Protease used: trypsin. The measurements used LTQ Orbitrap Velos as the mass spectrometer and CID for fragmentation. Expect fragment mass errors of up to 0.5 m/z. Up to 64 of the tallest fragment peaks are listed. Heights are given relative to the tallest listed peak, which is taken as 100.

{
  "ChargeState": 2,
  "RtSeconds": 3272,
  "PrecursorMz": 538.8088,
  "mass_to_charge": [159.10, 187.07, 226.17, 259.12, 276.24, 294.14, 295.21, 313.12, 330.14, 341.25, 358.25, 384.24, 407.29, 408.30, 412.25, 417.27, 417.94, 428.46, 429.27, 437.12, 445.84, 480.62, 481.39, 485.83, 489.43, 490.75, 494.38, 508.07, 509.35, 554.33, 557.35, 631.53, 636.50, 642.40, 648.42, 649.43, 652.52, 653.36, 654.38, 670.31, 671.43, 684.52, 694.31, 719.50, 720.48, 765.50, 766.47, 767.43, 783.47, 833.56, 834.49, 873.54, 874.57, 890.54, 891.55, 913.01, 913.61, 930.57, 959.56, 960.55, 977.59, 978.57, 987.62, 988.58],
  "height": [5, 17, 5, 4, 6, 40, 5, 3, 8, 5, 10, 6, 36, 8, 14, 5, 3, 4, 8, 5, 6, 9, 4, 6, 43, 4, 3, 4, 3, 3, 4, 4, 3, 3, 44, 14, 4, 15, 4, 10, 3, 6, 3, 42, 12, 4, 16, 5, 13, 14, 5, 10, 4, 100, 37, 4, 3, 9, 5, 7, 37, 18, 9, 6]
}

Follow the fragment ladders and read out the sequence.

The neutral mass of the precursor (m/z 538.8088, 2+) is 1075.603 Da.

Stepping through the y ions from the C-terminus, beginning from water plus a proton (19.018):
y2 294.14: +275.12 = a gap (could be C(+57.02) + D, or F + K/Q, or K/Q + M(+15.99), in either order)
y3 407.29: +113.15 = L/I
y5 648.42: +241.13 = a gap (could be K/Q + L/I, in either order)
y6 719.50: +71.08 = A
y7 833.56: +114.06 = N
y8 890.54: +56.98 = G
y9 977.59: +87.05 = S
From the last y ion up to MH+: 99.02 = V

b series, reading in from the N-terminus, initial value a proton (1.007):
b 187.07: +186.06 = a gap (could be W, or A + D, or E + G, or S + V, in either order)
b 358.25: +171.18 = a gap (could be G + N, in either order)
b 429.27: +71.02 = A
b 557.35: +128.08 = K/Q
b 670.31: +112.96 = L/I
b 783.47: +113.16 = L/I
b 930.57: +147.10 = F
Gap from the last b ion to MH+ - H2O: 128.03 = K/Q

We match the spectrum to VSGNAQIIFK, calculated mass 1075.603 Da. Caveat: nothing in these steps tells L from I or K from Q.

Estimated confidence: high, 99%
Ion assignments: 294.14 (y2) | 407.29 (y3) | 648.42 (y5) | 719.50 (y6) | 833.56 (y7) | 417.27 (y7++) | 890.54 (y8) | 445.84 (y8++) | 977.59 (y9) | 489.43 (y9++) | 187.07 (b2) | 358.25 (b4) | 429.27 (b5) | 557.35 (b6) | 670.31 (b7) | 783.47 (b8) | 930.57 (b9) | 276.24 (y2-H2O) | 873.54 (y8-NH3) | 959.56 (y9-H2O) | 960.55 (y9-NH3) | 226.17 (b3-H2O) | 341.25 (b4-NH3) | 412.25 (b5-NH3) | 653.36 (b7-NH3) | 765.50 (b8-H2O) | 766.47 (b8-NH3) | 159.10 (a2) | 330.14 (a4) | 642.40 (a7) | 408.30 (y3 iso1) | 649.43 (y5 iso1) | 654.38 (b7-NH3 iso1) | 671.43 (b7 iso1) | 720.48 (y6 iso1) | 767.43 (b8-NH3 iso1) | 834.49 (y7 iso1) | 874.57 (y8-NH3 iso1) | 891.55 (y8 iso1) | 978.57 (y9 iso1)